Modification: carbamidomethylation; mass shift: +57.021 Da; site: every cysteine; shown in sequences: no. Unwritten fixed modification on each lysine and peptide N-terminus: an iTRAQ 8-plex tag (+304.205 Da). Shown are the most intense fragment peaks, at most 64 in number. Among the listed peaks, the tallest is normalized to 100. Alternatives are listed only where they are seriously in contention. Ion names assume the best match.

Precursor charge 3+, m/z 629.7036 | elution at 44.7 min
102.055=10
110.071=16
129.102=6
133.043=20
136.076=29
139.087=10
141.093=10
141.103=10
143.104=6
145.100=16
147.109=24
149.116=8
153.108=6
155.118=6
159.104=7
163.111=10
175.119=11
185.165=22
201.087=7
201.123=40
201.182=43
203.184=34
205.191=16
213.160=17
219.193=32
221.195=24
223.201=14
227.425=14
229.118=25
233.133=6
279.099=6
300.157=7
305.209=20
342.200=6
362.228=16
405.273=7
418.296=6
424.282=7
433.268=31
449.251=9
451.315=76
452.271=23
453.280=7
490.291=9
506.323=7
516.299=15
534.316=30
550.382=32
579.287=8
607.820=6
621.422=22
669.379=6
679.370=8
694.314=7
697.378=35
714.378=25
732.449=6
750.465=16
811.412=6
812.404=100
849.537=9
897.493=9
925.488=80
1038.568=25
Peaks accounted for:
  102.055 imm E
  136.076 imm Y
  185.165 int IV-28
  201.087 int EA
  201.123 int N[+0.9840]I-28
  213.160 int IV
  229.118 int N[+0.9840]I
  305.209 intact tag
  342.200 int N[+0.9840]II
  362.228 b1
  405.273 a2
  433.268 b2
  451.315 y1
  506.323 a3
  516.299 b3-18
  534.316 b3
  550.382 y2
  621.422 y3
  669.379 a4
  679.370 b4-18
  697.378 b4
  732.449 y4-18
  750.465 y4
  812.404 b5
  849.537 y5
  897.493 a6
  925.488 b6
  1038.568 b7
Assignment: GATYN[+0.9840]IIVEAVK [firm]
Formula: C72[13C]14H143N19[15N]2O25 | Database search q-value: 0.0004 | Source protein: Fibronectin (FN1, A0A8C2PDG4) | Location: 2295-2306 | Protein's organism: Capra hircus

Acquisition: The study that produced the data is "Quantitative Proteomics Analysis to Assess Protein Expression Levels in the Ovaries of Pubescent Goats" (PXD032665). Organism: Capra hircus. Experimental condition: strain: Anhui white goat; material: ovary; itraq mix: prepubertal and pubertal ovaries. Proteolysis: trypsin. MS instrument: Q Exactive HF.